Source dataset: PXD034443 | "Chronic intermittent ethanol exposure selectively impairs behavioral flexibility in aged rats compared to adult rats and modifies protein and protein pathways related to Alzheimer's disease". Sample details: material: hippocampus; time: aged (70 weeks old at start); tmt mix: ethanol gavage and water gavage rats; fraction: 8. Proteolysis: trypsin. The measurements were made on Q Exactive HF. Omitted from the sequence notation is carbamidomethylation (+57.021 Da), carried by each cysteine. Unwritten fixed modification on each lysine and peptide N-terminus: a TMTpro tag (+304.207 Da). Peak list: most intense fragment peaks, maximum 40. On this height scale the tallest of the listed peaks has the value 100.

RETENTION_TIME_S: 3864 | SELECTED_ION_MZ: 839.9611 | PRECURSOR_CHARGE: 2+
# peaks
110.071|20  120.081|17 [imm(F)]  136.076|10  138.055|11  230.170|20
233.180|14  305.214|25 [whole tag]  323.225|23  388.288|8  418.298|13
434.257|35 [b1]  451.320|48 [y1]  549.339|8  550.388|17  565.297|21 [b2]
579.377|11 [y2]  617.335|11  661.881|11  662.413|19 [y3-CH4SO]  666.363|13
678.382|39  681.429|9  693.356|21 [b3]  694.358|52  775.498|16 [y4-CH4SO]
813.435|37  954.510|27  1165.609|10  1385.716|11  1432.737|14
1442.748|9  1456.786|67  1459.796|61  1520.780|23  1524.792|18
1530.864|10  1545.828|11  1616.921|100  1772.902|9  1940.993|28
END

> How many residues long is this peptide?
It has 8 residues.

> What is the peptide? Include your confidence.
  EMQFLM[Oxidation]QK [secure]

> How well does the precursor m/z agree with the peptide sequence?
The computed m/z is 839.9612; the error is therefore -0.2 ppm.

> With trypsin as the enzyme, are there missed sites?
None present.

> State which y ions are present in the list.
y1 and y2.